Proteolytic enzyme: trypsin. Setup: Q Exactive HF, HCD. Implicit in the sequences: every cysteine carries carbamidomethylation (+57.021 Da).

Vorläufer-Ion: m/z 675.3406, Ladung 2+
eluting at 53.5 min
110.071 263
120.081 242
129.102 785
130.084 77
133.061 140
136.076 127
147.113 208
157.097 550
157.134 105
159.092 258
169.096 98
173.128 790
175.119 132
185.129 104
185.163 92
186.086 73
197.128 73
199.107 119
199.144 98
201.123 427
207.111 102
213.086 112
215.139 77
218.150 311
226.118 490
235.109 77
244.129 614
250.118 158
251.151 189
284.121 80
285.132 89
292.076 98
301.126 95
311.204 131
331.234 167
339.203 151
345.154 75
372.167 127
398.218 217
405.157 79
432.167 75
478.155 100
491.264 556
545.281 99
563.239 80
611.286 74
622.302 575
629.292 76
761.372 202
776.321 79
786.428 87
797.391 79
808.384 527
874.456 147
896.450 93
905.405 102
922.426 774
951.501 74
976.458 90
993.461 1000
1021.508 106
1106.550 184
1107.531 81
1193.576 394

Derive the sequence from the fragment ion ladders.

The precursor sits at m/z 675.3406 with charge 2+, so the neutral mass is 1348.667 Da.

y series, C-terminal end first, starting from the mass of water plus a proton (19.018):
y1 147.113: +128.095 = K
y2 218.150: +71.037 = A
y3 331.234: +113.084 = L/I
y4 491.264: +160.030 = C(+57.02)
y5 622.302: +131.038 = M
y6 808.384: +186.082 = W
y7 922.426: +114.042 = N
y8 993.461: +71.035 = A
y9 1106.550: +113.089 = L/I
y10 1193.576: +87.026 = S
What is left from the last y ion to MH+: 156.10 = a gap that may be R, or G + V (this step gives no order)

b series, reading in from the N-terminus, initial value a proton (1.007):
b(n) 157.097: +156.090 = a gap that may be R, or G + V (this step gives no order)
b(n) 244.129: +87.032 = S

Sequence with mass gaps: {156.090}SLANWMCLAK. Each L may be isoleucine.

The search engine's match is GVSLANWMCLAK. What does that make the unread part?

156.090: GV, 156.090 by calculation
Total: 1348.663 Da calculated, 1348.667 Da from the precursor.

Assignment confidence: 99%
Peak annotations: 129.102 (a2); 130.084 (y1-17); 147.113 (y1); 157.097 (b2); 157.134 (internal LA-28); 159.092 (Imm-W); 185.129 (internal LA); 186.086 (internal AN); 201.123 (y2-17); 218.150 (y2); 226.118 (b3-18); 244.129 (b3); 292.076 (internal MC); 331.234 (y3); 339.203 (b4-18); 372.167 (internal ANW); 432.167 (internal NWM); 478.155 (internal WMC); 491.264 (y4); 622.302 (y5); 808.384 (y6); 905.405 (y7-17); 922.426 (y7); 993.461 (y8); 1106.550 (y9); 1193.576 (y10)